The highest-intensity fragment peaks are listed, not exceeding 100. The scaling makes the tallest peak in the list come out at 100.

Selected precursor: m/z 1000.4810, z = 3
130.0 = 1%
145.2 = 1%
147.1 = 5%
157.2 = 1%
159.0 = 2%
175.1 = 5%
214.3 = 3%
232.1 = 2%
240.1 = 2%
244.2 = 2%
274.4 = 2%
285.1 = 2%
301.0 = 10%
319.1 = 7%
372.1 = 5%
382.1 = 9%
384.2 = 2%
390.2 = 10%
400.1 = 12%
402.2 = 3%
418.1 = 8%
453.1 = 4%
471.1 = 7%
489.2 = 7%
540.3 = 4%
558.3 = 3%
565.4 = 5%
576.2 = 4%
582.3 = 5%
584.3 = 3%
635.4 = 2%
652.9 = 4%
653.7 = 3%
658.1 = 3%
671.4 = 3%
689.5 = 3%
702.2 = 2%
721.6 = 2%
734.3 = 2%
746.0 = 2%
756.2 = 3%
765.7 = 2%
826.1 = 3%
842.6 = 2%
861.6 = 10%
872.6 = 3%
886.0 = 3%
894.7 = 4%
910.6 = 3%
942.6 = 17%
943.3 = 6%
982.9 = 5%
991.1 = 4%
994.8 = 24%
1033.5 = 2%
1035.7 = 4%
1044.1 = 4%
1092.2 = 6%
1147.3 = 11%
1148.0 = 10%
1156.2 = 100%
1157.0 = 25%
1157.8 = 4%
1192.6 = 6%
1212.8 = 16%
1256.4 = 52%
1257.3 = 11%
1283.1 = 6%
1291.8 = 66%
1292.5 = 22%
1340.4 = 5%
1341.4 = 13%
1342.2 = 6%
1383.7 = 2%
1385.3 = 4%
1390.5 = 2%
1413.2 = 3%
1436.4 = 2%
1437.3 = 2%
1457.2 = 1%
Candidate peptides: {"SSGSVASLPQSDRSSSSSQESLNRPFSSK": 0.99}
Modified residues: none
Calculated monoisotopic mass: 2998.4228 Da
Mass error: -0.5 ppm
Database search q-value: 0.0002
Explained peaks: b2+ = 175.1 | b3+ = 232.1 | b4-H2O+ = 301.0 | b4+ = 319.1 | a5+ = 390.2 | b5-H2O+ = 400.1 | b5+ = 418.1 | b6-H2O+ = 471.1 | b6+ = 489.2 | y5+ = 565.4 | b7+ = 576.2 | b8+ = 689.5 | y24+++ = 861.6 | y17++ or y27+++ = 942.6 | b20++ = 982.9 | precursor-H2O+++ = 994.8 | y9+ = 1035.7 | y21++ = 1156.2 | y22++ = 1212.8 | y23++ = 1256.4 | y24++ = 1291.8 | y25++ = 1341.4 | y27++ = 1413.2

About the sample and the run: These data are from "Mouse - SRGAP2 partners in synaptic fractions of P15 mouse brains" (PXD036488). Sample origin: Mus musculus. The study identifies proteins that form complexes with SRGAP2 in developing synapses. The enzyme used for digestion was trypsin. Which instrument and fragmentation? Orbitrap Fusion and HCD. Fragment m/z values are accurate only to about 0.5.